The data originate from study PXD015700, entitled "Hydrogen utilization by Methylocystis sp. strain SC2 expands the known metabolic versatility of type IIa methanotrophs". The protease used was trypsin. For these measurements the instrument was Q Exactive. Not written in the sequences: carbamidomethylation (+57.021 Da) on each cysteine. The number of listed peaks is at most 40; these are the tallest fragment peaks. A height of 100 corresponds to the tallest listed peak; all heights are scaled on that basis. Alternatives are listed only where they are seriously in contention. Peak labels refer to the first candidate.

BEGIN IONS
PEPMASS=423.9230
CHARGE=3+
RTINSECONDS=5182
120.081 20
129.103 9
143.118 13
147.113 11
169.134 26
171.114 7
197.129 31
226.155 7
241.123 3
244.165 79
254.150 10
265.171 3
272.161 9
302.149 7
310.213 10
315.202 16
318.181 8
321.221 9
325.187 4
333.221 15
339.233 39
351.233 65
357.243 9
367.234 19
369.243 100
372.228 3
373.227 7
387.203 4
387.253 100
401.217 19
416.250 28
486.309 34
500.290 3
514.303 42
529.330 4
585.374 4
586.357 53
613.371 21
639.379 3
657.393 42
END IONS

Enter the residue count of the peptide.
Length: 13 residues.

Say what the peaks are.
[(244.165, "y2"), (586.357, "y6"), (657.393, "y7"), (514.303, "b5"), (486.309, "a5"), (197.129, "b2"), (416.250, "y4"), (169.134, "a2"), (613.371, "b6"), (120.081, "imm. F"), (367.234, "b4"), (315.202, "y3"), (143.118, "internal IG-CO"), (147.113, "y1"), (310.213, "b3"), (254.150, "internal GLT-H2O"), (272.161, "internal GLT"), (129.103, "y1-H2O"), (318.181, "internal IGF"), (226.155, "y2-H2O"), (171.114, "internal IG"), (585.374, "a6"), (529.330, "y5"), (639.379, "y7-H2O"), (265.171, "y5 2+")]

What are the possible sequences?
PVIGFVAGLTAPK (0.99)

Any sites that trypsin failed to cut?
It has none.

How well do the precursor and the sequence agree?
Calculated m/z 423.9237 implies an error of -1.6 ppm.

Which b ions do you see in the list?
b2, b3, b4, b5 and b6.